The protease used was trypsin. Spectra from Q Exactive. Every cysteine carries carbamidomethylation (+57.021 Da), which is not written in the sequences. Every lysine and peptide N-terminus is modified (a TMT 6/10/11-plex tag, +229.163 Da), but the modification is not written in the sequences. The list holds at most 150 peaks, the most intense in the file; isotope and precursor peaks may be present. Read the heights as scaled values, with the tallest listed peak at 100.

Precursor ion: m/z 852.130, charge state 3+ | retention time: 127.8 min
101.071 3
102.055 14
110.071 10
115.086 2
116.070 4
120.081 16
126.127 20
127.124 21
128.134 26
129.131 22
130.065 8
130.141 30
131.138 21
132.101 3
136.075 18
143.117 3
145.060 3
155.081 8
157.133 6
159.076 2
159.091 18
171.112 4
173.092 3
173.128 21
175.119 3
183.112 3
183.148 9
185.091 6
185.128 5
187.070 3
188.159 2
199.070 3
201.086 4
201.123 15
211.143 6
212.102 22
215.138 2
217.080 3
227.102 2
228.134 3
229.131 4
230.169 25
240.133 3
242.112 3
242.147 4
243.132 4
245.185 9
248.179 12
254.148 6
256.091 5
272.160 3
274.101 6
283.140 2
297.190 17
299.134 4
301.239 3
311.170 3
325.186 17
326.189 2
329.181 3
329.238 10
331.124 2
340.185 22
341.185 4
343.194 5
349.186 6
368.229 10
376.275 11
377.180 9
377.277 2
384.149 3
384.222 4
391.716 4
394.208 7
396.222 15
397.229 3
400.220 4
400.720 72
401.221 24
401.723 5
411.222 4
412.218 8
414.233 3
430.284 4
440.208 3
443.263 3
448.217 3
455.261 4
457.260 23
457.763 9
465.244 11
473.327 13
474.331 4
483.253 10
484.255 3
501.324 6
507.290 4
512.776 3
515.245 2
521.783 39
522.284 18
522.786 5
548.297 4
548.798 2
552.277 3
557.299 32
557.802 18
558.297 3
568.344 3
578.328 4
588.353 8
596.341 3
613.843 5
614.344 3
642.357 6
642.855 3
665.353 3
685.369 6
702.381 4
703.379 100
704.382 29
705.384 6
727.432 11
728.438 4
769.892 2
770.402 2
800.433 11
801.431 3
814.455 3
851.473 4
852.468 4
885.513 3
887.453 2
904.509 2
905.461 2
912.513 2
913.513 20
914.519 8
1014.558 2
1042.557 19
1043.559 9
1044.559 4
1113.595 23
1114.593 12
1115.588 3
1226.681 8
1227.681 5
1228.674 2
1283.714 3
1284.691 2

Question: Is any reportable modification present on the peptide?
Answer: The answer is no.

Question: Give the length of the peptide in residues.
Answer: Residue count: 25.

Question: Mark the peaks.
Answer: 132.101: y1 +L, 245.185: y2 +L, 727.432: y8, 329.238: b1 +V, 430.284: b2 +T, 501.324: b3 +A, 588.353: b4 +S, 703.379: b5 +D, 800.433: b6 +P, 913.513: b7 +L, 1042.557: b8 +E, 1113.595: b9 +A, 1226.681: b10 +L, 685.369: b5-H2O, 301.239: a1, 473.327: a3, 1014.558: a8, 212.102: PGG internal, 228.134: GGL internal, 242.112: SPG internal, 242.147: ALG internal, 254.148: ALS-H2O internal, 256.091: ASD-H2O internal, 272.160: ALS internal, 274.101: ASD internal, 299.134: SPGG internal, 325.186: PGGL internal, 329.181: ALGS internal, 331.124: GSEG internal, 340.185: PLE internal, 396.222: PGGLA internal, 411.222: PLEA internal, 483.253: PGGLAS internal, 102.055: immonium E, 230.169: intact tag, 126.127: tag reporter, 127.124: tag reporter, 128.134: tag reporter, 129.131: tag reporter, 130.141: tag reporter, 131.138: tag reporter, 326.189: PGGL internal isotope, 341.185: PLE internal isotope, 397.229: PGGLA internal isotope, 474.331: a3 isotope, 484.255: PGGLAS internal isotope, 704.382: b5 isotope, 705.384: b5 2nd isotope, 728.438: y8 isotope, 801.431: b6 isotope, 914.519: b7 isotope, 1043.559: b8 isotope, 1044.559: b8 2nd isotope, 1114.593: b9 isotope, 1115.588: b9 2nd isotope, 1227.681: b10 isotope, 1228.674: b10 2nd isotope

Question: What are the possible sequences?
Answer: {"VTASDPLEALGSEGALSPGGLASLL": "99%"}

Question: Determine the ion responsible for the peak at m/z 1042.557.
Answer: m/z 1042.557 represents b8, namely the first 8 residues (VTASDPLE), charge 1+.

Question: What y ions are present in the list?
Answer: y1, y2 and y8.